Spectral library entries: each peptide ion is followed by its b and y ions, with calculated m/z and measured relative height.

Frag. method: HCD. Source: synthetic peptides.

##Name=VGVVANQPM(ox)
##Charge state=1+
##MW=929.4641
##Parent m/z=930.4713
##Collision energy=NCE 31
# m/z|相対強度|帰属
166.0532|13|y1
256.1656|16|b3
263.1060|100|y2
391.1646|9|y3
426.2711|11|b5
540.3140|17|b6
668.3726|26|b7

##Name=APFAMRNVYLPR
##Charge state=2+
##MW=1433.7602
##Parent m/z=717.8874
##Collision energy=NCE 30
# m/z|相対強度|帰属
169.0972|21|b2
175.1190|42|y1
272.1717|43|y2
316.1656|25|b3
385.2558|11|y3
444.2314|11|b8++
525.7631|19|b9++
548.3191|12|y4
560.3082|6|y9++
582.3051|5|b10++
633.8424|4|y10++
647.3875|6|y5
674.3443|30|b6
682.3688|12|y11++
761.4304|31|y6
788.3872|7|b7
887.4556|16|b8
1050.5189|36|b9
1163.6030|100|b10
1260.6558|17|b11

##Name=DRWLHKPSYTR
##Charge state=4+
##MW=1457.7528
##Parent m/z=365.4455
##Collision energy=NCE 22
# m/z|相対強度|帰属
175.1190|8|y1
220.1186|5|y3++
229.6110|5|b3++
276.1666|65|y2
296.8277|24|y7+++
312.1610|8|y5++
334.5224|5|y8+++
340.8506|8|b8+++
354.6824|14|b5++
376.2085|24|y6++
395.2051|3|b9+++
418.7299|24|b6++
439.2299|30|y3
444.7379|100|y7++
458.2146|46|b3
501.2800|5|y8++
510.7723|5|b8++
526.2620|8|y4
571.2987|14|b4
623.3148|49|y5
708.3576|8|b5
751.4097|3|y6

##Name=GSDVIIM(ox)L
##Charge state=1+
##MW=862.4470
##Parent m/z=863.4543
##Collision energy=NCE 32
# m/z|相対強度|帰属
260.0877|34|b3
279.1373|58|y2
359.1561|100|b4
392.2214|50|y3
472.2402|70|b5
505.3054|6|y4
585.3243|14|b6
732.3597|5|b7

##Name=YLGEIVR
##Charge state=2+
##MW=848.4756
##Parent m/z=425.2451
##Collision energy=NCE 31
# m/z|相対強度|帰属
175.1190|10|y1
274.1874|3|y2
277.1547|4|b2
334.1761|1|b3
387.2714|8|y3
516.3140|4|y4
573.3355|100|y5
686.4196|25|y6

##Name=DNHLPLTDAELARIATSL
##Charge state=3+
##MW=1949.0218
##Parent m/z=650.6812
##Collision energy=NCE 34
# m/z|相対強度|帰属
110.0706|15|imm(H)
132.1019|42|y1
219.1339|45|y2
289.1401|2|b5++
320.1816|9|y3
367.1360|100|b3
396.2060|3|b7++
453.7194|7|b8++
480.2201|79|b4
489.2380|7|b9++
577.2729|6|b5
660.4039|11|y6
690.3569|14|b6
723.8704|10|b13++
731.4410|41|y7
780.4125|5|b14++
791.4046|3|b7
815.9310|9|b15++
844.5251|27|y8
866.4548|5|b16++
906.4316|9|b8
909.9709|3|b17++
973.5677|15|y9
977.4687|7|b9
1044.6047|3|y10
1106.5112|10|b10
1159.6317|3|y11

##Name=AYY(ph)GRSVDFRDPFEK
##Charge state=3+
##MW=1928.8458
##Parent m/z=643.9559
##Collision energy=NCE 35
# m/z|相対強度|帰属
147.1128|38|y1
235.1077|11|b2
276.1554|17|y2
423.2238|10|y3
469.7402|54|y7++
478.1374|6|b3
520.2766|47|y4
648.2820|20|b10++
691.2599|3|b5
705.7955|92|b11++
726.8651|2|y12++
754.3219|10|b12++
791.4046|2|y6
827.8561|18|b13++
848.3799|10|y13++
877.3604|3|b7
892.3774|18|b14++
929.9116|6|y14++
938.4730|8|y7
992.3873|100|b8

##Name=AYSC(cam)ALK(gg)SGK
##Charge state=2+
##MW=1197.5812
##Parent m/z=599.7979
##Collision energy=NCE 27
# m/z|相対強度|帰属
147.1128|4|y1
204.1343|7|y2
235.1077|31|b2
291.1663|25|y3
322.1397|10|b3
439.2317|9|y7++
482.7477|48|y8++
533.3042|23|y4
553.2075|5|b5
564.2793|17|y9++
646.3882|23|y5
666.2916|6|b6
717.4254|31|y6
877.4560|26|y7
908.4294|8|b7
964.4880|100|y8

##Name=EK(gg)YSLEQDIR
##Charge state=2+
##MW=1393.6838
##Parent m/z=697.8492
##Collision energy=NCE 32
# m/z|相対強度|帰属
175.1190|16|y1
288.2030|43|y2
372.1878|16|b2
403.2299|5|y3
531.2885|14|y4
535.2511|8|b3
660.3311|28|y5
773.4152|21|y6
860.4472|59|y7
1023.5106|100|y8

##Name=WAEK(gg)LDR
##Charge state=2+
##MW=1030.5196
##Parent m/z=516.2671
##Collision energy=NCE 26
# m/z|相対強度|帰属
175.1190|28|y1
258.1237|35|b2
290.1459|18|y2
387.1663|8|b3
387.7089|8|y5++
403.2299|27|y3
423.2274|8|y6++
629.3042|6|b4
645.3679|29|y4
742.3882|6|b5
774.4105|100|y5
845.4476|88|y6

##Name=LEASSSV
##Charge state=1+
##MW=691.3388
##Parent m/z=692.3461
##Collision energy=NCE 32
# m/z|相対強度|帰属
118.0863|2|y1
205.1183|28|y2
243.1339|100|b2
292.1503|14|y3
314.1711|45|b3
379.1823|6|y4
401.2031|18|b4
450.2195|9|y5
488.2351|3|b5
575.2672|2|b6

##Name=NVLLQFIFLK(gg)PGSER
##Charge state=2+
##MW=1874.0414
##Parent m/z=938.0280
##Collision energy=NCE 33
# m/z|相対強度|帰属
175.1190|17|y1
214.1186|58|b2
327.2027|71|b3
440.2867|16|b4
545.2678|99|y5
715.4138|13|b6
787.4057|37|y6
900.4897|46|y7
1047.5582|100|y8
1160.6422|53|y9
1307.7107|77|y10
1435.7692|52|y11
1548.8533|28|y12